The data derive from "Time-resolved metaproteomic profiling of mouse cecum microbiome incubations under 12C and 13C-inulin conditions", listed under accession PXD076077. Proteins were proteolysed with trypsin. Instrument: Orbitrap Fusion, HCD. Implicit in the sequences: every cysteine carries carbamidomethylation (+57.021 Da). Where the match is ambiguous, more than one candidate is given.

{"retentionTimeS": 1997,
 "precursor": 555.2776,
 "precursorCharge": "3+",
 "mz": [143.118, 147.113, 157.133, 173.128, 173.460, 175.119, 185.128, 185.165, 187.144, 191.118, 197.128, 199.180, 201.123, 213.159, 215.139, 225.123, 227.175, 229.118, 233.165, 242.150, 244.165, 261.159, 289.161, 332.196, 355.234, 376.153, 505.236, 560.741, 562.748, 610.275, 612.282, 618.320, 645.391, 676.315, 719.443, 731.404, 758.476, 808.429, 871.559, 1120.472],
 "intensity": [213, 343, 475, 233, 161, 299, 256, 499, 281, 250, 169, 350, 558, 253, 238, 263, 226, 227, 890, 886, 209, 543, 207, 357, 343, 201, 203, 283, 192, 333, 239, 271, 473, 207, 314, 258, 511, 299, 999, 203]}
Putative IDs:
#1 LFAIVGSNADHSYNR, almost certain, 99%
Modified residues: none
Matched intensity: 24%
Backbone bonds with an ion: 7 of 14
Precursor neutral mass: 1662.811 Da
Stretches of unproven order: L1-F2, G6-D10, H11-Y13
Assigned peaks: 175.119 [y(1)], 289.161 [y(2)], 676.315 [y(5)], 1120.472 [y(10)], 560.741 [y(10)++], 610.275 [y(11)++], 261.159 [b(2)], 332.196 [b(3)], 233.165 [a(2)]